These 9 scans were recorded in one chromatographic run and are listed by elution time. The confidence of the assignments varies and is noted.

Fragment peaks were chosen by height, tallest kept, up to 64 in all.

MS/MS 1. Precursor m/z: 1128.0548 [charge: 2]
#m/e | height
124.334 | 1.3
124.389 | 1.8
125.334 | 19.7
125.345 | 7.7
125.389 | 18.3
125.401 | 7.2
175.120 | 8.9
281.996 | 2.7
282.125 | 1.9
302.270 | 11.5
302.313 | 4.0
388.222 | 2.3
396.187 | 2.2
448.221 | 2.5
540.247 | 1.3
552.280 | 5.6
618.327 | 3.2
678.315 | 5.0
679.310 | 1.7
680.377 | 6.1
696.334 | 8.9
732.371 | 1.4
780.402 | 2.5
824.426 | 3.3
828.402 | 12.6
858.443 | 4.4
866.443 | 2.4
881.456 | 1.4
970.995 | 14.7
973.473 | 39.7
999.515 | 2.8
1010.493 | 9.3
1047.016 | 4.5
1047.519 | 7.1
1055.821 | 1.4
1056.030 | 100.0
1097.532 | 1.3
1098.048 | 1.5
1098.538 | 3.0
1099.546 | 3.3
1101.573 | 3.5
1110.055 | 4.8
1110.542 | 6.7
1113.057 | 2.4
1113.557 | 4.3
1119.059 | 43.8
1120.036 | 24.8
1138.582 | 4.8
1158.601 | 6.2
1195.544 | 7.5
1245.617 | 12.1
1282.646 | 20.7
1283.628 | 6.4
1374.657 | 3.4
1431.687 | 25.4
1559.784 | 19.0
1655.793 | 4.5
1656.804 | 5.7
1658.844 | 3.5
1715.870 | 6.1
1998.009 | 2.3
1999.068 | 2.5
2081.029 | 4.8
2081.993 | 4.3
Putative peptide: GSP(ox)GPQGVKGESGKP(ox)GANGLSGER (likely, 75%)
Observed mass: 2254.095 Da
Marked peaks: 1056.030 = y22++; 1119.059 = precursor-H2O++; 973.473 = y10+; 1431.687 = y15+; 1282.646 = b14+; 1559.784 = y16+; 970.995 = y20++; 1245.617 = y13+; 1010.493 = b11+; 696.334 = b8+; 175.120 = y1+; 1047.519 = y22-NH3++; 1158.601 = y12+; 1715.870 = y18+; 552.280 = internal P(ox)GPQGV; 678.315 = b8-H2O+; 2081.029 = b23+; 1047.016 = y22-H2O++; 858.443 = y18++; 1658.844 = y17+; 1101.573 = y11+; 1374.657 = y14+; 824.426 = b9+; 1099.546 = y23++; 618.327 = y6+; 999.515 = y21++; 448.221 = y4+; 780.402 = y16++; 1998.009 = y21+; 396.187 = internal P(ox)GPQ; 679.310 = b8-NH3+; 732.371 = y7+; 881.456 = b10+; 1097.532 = b12+; 540.247 = b6+

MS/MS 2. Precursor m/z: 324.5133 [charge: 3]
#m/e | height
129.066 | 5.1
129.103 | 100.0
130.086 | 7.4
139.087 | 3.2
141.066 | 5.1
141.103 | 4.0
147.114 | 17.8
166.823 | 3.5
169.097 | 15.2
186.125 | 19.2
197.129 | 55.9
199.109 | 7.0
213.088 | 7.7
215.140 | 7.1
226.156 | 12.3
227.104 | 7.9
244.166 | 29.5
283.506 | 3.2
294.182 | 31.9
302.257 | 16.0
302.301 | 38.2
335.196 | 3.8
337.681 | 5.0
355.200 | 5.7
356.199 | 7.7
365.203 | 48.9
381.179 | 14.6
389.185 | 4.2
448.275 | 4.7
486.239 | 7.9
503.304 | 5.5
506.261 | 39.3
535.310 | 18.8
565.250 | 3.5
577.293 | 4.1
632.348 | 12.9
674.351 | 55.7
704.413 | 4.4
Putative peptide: ELPEKMPK (probable, 90%)
Monoisotopic mass: 970.5158 Da | Precursor error: +2.4 ppm | Bond coverage: 5 of 7 | Observed mass: 970.518 Da | Residues whose order the peaks leave open: E1-L2, K5-M6
Marked peaks: 129.103 = y1-H2O+; 365.203 = y6++; 244.166 = y2+; 147.114 = y1+; 632.348 = y5+; 226.156 = y2-H2O+; 486.239 = internal PEKM; 356.199 = y6-H2O++; 130.086 = y1-NH3+; 215.140 = a2+; 355.200 = internal PEK; 503.304 = y4+; 389.185 = internal EKM

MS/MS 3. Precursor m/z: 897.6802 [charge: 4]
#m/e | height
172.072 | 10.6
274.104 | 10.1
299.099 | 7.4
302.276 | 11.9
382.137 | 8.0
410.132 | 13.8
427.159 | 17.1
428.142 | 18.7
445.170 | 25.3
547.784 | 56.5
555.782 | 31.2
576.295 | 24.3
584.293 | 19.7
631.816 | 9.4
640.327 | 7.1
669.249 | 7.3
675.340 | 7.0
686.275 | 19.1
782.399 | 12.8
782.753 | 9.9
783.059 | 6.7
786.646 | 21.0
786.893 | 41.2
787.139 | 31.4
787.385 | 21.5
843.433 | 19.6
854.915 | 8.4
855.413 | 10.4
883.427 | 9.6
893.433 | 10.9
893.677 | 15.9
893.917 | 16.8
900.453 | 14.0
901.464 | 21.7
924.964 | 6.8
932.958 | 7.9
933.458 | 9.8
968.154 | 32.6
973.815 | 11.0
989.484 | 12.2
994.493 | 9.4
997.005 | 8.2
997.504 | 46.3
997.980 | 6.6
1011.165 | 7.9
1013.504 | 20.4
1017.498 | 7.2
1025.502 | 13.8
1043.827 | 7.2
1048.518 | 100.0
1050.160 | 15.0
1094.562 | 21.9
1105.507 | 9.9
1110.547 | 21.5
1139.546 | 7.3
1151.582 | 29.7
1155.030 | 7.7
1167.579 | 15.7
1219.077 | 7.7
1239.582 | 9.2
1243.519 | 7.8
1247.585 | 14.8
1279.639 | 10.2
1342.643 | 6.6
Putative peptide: no peptide assigned
Observed mass: 3586.692 Da

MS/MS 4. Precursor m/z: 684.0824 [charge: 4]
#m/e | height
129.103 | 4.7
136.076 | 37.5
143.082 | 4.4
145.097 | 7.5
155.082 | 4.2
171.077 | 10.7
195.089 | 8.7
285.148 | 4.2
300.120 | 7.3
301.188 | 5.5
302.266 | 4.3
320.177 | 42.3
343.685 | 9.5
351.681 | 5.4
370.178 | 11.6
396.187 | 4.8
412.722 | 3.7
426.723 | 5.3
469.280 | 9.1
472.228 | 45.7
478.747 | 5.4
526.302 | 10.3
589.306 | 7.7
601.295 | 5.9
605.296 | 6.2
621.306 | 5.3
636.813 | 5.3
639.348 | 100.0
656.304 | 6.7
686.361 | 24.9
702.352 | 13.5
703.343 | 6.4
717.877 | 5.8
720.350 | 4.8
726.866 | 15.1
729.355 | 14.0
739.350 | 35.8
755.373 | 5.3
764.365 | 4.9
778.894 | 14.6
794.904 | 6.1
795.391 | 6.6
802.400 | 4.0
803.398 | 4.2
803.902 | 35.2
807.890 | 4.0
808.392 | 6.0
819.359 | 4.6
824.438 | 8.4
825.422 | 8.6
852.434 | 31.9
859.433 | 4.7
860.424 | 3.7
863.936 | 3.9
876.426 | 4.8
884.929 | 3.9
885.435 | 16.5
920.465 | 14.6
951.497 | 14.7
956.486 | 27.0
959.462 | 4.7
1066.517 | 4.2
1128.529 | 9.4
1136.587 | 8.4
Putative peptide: unknown
Observed mass: 2732.300 Da

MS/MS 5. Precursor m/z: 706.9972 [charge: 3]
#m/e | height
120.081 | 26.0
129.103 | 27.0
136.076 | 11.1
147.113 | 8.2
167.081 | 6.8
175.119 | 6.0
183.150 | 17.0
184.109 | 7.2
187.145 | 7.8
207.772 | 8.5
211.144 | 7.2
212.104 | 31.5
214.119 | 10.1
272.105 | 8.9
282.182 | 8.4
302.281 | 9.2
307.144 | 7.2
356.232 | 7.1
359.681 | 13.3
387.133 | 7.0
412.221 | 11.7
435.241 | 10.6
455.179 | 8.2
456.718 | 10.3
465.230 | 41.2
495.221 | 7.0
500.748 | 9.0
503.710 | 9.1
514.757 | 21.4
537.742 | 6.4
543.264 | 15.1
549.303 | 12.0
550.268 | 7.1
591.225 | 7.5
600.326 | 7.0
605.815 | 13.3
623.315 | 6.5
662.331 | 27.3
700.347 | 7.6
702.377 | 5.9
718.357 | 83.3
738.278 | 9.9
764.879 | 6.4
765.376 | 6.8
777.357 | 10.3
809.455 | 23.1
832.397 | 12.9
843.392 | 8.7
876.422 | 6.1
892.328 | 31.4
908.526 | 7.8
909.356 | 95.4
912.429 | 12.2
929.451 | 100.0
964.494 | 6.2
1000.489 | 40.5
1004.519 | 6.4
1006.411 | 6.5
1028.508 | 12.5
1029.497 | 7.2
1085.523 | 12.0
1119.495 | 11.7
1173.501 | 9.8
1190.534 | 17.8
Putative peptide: C(pyrocam)KDGFFGNPLAPNPADKC(cam)K (likely, 75%)
Observed mass: 2117.970 Da
Marked peaks: 929.451 = y8+; 909.356 = b8+; 718.357 = y6+; 465.230 = y8++; 1000.489 = y9+; 212.104 = internal NP; 892.328 = b8-NH3+; 129.103 = y1-H2O+; 120.081 = immonium F; 1190.534 = b11+; 183.150 = internal PL-CO; 605.815 = y11++; 359.681 = y6++; 832.397 = y7+; 912.429 = y8-NH3+; 412.221 = internal PADK; 1119.495 = b10+; 435.241 = y3+; 456.718 = y8-NH3++; 1173.501 = b11-NH3+; 503.710 = b9++; 500.748 = y9++; 272.105 = b2+; 282.182 = internal PLA; 147.113 = y1+; 455.179 = b8++; 700.347 = y6-H2O+; 591.225 = b5+; 307.144 = y2+; 211.144 = internal PL; 184.109 = internal NP-CO; 550.268 = y4+; 495.221 = internal PNPAD; 387.133 = b3+; 765.376 = y14++ M+1; 623.315 = internal PNPADK; 1006.411 = b9+; 764.879 = y14++

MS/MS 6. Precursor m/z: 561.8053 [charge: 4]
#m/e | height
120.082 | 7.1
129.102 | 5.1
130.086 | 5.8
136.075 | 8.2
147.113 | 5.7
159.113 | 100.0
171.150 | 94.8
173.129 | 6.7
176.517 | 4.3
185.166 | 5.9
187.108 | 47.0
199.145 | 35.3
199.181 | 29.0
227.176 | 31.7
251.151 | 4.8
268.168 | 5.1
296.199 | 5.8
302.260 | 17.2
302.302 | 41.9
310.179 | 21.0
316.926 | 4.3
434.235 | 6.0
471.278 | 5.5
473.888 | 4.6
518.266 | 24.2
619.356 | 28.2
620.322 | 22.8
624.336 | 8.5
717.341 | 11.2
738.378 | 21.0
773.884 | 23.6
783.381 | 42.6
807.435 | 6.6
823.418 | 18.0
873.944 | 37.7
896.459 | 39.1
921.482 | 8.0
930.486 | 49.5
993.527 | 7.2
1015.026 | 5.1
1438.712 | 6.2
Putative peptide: VVSVLTVLHQDW(ox)LNGKEYK (likely, 70%) or VVSVLTVLH(ox)QDWLNGKEYK (unlikely, 5%)
Positional isomers that this scan does not fully resolve.
Observed mass: 2243.192 Da
Marked peaks (first sequence): 159.113 = internal VS-CO; 171.150 = a2+; 930.486 = y15++; 187.108 = internal VS; 873.944 = y14++; 199.145 = b2+; 518.266 = y8-H2O++; 773.884 = y12++; 738.378 = y6+; 310.179 = y2+; 823.418 = y13++; 717.341 = y11++; 624.336 = y5+; 136.075 = immonium Y; 921.482 = y15-H2O++; 130.086 = y1-NH3+; 147.113 = y1+; 129.102 = y1-H2O+; 1015.026 = y17-NH3++; 268.168 = b3-H2O+; 251.151 = internal LH

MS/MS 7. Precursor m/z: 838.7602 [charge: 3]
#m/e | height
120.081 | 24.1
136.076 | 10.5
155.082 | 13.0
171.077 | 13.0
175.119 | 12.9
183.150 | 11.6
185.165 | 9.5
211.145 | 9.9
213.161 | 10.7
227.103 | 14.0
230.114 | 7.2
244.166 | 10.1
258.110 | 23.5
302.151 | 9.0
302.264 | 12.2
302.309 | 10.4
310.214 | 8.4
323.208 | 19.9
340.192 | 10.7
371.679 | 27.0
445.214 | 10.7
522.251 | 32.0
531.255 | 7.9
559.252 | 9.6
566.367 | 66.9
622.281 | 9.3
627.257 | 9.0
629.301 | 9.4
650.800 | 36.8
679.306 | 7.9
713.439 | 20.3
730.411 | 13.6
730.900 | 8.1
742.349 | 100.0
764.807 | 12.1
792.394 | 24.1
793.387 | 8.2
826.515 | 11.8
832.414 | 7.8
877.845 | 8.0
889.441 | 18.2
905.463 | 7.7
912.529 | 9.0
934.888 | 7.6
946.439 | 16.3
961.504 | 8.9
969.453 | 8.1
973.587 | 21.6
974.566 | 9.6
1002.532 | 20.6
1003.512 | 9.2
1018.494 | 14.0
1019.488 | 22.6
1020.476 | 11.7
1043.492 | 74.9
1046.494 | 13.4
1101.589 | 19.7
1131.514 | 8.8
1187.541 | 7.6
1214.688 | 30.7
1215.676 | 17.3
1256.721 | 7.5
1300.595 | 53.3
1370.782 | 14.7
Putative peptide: IVPLPGPP(ox)GAEGLP(ox)GSPGFP(ox)GPQGDR (possible, 60%) or IVPLP(ox)GPPGAEGLP(ox)GSPGFP(ox)GPQGDR (unlikely, 10%)
Positional isomers that this scan does not fully resolve.
Observed mass: 2513.259 Da
Marked peaks (first sequence): 742.349 = y7+; 1043.492 = y10+; 1300.595 = y13+; 650.800 = y13++; 522.251 = y10++; 1214.688 = b13+; 371.679 = y7++; 120.081 = immonium F; 258.110 = internal GAE; 1101.589 = b12+; 946.439 = y9+; 1046.494 = y22++; 171.077 = internal P(ox)G; 155.082 = internal PG; 175.119 = y1+; 183.150 = internal PL-CO; 213.161 = b2+; 445.214 = y8++; 211.145 = internal PL; 559.252 = internal P(ox)GSPGF; 185.165 = a2+; 629.301 = y6+; 302.151 = internal PGF; 310.214 = b3+; 969.453 = y20++; 1187.541 = y12+

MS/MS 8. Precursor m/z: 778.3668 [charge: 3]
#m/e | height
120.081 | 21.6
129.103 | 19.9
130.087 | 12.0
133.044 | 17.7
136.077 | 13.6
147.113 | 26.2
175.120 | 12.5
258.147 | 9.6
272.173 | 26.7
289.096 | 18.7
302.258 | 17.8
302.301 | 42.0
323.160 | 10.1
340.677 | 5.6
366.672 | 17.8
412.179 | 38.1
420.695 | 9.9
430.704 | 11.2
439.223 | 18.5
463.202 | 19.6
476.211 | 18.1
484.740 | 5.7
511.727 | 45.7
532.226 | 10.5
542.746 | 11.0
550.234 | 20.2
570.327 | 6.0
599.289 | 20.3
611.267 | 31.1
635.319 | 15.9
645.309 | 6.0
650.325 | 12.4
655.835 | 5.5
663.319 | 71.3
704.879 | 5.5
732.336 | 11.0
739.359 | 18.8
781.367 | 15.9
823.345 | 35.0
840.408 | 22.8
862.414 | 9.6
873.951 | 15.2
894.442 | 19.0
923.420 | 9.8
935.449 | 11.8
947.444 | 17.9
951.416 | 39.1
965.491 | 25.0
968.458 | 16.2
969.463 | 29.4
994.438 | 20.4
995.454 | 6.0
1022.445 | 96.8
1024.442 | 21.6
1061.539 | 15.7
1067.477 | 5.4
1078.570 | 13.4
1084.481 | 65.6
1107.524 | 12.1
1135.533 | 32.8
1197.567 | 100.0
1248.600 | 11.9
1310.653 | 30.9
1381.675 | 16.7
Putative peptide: M(ox)YGISLC(cam)Q(-nh3)AILDETKGDYEK (likely, 75%)
Observed mass: 2332.079 Da
Marked peaks: 1197.567 = y10+; 663.319 = b6-H2O+; 1084.481 = y9+; 823.345 = b7-H2O+; 611.267 = y5+; 1310.653 = y11+; 969.463 = y8+; 147.113 = y1+; 840.408 = y7+; 599.289 = y10++; 550.234 = b5-H2O+; 129.103 = y1-H2O+; 463.202 = b4-H2O+; 739.359 = y6+; 439.223 = y3+; 133.044 = immonium C(cam); 1381.675 = y12+; 136.077 = immonium Y; 130.087 = y1-NH3+; 542.746 = y9++; 258.147 = y2-H2O+; 655.835 = y11++

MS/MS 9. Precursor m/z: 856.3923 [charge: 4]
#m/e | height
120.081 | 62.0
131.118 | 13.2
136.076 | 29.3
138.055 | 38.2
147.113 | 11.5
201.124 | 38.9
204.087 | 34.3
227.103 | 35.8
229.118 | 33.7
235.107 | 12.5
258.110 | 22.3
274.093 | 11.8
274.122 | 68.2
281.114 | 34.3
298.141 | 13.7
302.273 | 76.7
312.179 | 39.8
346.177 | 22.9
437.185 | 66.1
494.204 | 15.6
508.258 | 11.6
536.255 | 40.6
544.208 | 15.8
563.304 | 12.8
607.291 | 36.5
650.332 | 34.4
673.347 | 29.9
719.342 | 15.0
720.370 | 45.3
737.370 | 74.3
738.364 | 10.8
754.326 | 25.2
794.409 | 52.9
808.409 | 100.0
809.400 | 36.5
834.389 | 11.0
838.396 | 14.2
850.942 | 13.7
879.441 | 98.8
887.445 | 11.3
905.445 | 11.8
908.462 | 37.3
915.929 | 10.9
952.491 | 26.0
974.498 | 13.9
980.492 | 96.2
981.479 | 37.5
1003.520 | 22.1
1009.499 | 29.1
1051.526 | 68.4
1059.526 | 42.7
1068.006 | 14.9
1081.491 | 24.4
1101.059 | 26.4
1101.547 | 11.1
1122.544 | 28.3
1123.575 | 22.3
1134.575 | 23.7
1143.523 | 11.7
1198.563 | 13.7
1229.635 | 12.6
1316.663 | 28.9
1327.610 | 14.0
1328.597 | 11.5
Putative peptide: EVVTSEDGSDC(cam)PEAMDLGTLSGIGTLDGFR(cit)HR (possible, 40%)
Observed mass: 3421.540 Da
Marked peaks: 120.081 = immonium F; 794.409 = y15++; 1059.526 = y9+; 312.179 = y2+; 201.124 = a2+; 908.462 = y17++; 650.332 = y12-NH3++; 229.118 = b2+; 673.347 = y5+; 1009.499 = y19++; 1316.663 = y12+; 1122.544 = y21++; 850.942 = y16++; 1229.635 = y11+

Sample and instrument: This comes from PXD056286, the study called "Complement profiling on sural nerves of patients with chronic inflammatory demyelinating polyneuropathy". Sample organism: Homo sapiens. Sample details: material: sural nerve. Peptides were generated by digestion with trypsin. Mass spectrometer Q Exactive HF, fragmentation HCD.